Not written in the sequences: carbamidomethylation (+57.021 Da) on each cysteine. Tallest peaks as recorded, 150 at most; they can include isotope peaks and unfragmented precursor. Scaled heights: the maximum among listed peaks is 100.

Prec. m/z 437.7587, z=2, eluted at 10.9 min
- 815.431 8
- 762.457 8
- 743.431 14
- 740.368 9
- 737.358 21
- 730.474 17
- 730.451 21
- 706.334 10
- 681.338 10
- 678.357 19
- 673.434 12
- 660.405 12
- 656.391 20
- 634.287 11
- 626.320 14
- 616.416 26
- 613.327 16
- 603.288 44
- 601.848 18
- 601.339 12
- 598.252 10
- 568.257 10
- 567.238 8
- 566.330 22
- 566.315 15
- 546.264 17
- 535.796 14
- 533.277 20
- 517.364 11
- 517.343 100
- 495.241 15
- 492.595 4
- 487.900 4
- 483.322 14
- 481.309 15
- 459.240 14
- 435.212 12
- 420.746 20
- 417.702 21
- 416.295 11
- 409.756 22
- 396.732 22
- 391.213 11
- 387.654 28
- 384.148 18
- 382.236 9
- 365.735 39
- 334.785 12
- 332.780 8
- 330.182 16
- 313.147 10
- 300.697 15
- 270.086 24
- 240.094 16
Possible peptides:
* GSGGVTLKR, firm
Modified residues: none
Elemental formula: C36H67N13O12
Calculated mass: 873.5032 Da
Precursor error: -0.4 ppm
Matched intensity: 23%
Bonds covered: 5 of 8
Protein match: Alkylphosphonate utilization operon protein PhnA (CCNA_03100, A0A0H3CBE6)
Observed mass: 873.503 Da
Order not fixed by the main ion series: G1-S2, L7-R9
Fragment assignments: y7 2+ (365.735), y3 (416.295), y4 (517.343), y5 (616.416), y6 (673.434), y7 (730.451)

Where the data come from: The sample is from Caulobacter vibrioides NA1000. Sample conditions: strain: NA1000; medium: PYE. Protease used: trypsin. The mass spectrometer was timsTOF Pro.